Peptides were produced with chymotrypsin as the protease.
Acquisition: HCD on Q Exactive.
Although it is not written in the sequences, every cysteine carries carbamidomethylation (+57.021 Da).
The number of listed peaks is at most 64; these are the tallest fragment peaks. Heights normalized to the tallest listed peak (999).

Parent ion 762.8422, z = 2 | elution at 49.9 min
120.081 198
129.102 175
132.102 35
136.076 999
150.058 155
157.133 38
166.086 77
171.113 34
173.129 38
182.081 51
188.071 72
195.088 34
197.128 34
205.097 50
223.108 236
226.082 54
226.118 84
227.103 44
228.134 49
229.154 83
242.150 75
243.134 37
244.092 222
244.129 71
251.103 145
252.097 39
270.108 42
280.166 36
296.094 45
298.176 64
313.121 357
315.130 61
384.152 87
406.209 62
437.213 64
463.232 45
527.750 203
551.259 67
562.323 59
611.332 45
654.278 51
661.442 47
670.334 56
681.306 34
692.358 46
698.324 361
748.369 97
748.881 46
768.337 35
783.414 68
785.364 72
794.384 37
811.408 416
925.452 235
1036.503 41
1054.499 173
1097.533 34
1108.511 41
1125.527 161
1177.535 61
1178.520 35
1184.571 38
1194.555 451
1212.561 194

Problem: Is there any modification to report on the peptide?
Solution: No reportable modification.

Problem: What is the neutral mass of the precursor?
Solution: The neutral mass is 1523.670 Da, from (m/z − 1.00728) × 2.

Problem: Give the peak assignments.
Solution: 150.058 y1 +M; 313.121 y2 +Y; 195.088 b2 +HG; 437.213 b4 +IE; 551.259 b5 +N; 698.324 b6 +F; 811.408 b7 +I; 406.209 b7++; 925.452 b8 +N; 463.232 b8++; 1054.499 b9 +E; 527.750 b9++; 1125.527 b10 +A; 1212.561 b11 +S; 794.384 b7-NH3; 1108.511 b10-NH3; 1194.555 b11-H2O; 670.334 a6; 783.414 a7; 1097.533 a10; 1184.571 a11; 171.113 int(GI); 223.108 int(SY-CO); 226.082 int(EN-H2O); 228.134 int(IN); 243.134 int(IE); 244.092 int(EN); 251.103 int(SY); 315.130 int(NEA); 120.081 Imm-F; 136.076 Imm-Y

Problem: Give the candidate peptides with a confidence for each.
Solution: HGIENFINEASYM
Confidence: 99%

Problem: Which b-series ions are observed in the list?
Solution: b2, b4, b5, b6, b7, b8, b9, b10 and b11.